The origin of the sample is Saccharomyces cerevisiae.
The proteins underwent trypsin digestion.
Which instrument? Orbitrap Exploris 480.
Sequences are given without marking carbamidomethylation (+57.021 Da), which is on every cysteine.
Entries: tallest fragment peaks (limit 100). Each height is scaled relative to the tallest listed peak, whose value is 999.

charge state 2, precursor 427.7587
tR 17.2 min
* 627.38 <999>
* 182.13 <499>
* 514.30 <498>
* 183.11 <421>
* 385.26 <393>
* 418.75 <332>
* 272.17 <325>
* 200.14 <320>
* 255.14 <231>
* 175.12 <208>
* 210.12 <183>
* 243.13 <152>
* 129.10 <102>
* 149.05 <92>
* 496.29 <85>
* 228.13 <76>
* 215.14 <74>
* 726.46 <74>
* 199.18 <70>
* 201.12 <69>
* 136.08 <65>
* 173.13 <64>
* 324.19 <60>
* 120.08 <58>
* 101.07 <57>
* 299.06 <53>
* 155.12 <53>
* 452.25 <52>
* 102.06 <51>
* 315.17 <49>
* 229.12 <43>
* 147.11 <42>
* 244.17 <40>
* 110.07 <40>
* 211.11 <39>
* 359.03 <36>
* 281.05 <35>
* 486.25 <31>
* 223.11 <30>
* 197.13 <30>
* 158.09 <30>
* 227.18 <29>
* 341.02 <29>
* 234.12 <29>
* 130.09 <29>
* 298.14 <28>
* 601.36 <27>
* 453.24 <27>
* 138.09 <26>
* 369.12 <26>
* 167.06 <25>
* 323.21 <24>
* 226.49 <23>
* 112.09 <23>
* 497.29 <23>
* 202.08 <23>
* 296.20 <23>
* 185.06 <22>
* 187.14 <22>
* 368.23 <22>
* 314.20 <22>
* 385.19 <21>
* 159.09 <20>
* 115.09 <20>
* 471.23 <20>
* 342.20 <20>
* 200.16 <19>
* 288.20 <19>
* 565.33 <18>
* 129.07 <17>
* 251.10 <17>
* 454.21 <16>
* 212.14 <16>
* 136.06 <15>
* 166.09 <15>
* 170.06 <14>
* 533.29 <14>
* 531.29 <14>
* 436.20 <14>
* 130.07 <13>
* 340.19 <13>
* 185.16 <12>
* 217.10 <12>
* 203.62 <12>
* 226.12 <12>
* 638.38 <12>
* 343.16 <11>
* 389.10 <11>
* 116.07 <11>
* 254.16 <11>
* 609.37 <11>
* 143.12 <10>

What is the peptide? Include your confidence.
QVLEIPR
Reliability: secure

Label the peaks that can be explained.
a1 at 101.07 | Imm-E at 102.06 | Imm-R-NH3 at 112.09 | y1-NH3 at 158.09 | y1 at 175.12 | a2 at 200.14 | b2-H2O at 210.12 | b2-NH3 at 211.11 | internal LE-CO at 215.14 | b2 at 228.13 | internal LE at 243.13 | y2-H2O at 254.16 | y2-NH3 at 255.14 | y2 at 272.17 | y5^2 at 314.20 | b3-H2O at 323.21 | b3-NH3 at 324.19 | internal EIP at 340.19 | internal VLE at 342.20 | y3-NH3 at 368.23 | y3 at 385.26 | precursor-H2O^2 at 418.75 | b4-H2O at 452.25 | y4-H2O at 496.29 | y4 at 514.30 | b5-H2O at 565.33 | y5-H2O at 609.37 | y5 at 627.38 | y6 at 726.46

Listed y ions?
y1, y2, y3, y4, y5 and y6.

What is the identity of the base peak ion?
m/z 627.38, ion y5, the last 5 residues (LEIPR), charge 1+.

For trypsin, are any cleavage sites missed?
No, none.

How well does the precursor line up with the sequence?
That is an error of +0.8 ppm, since the calculated m/z is 427.7584.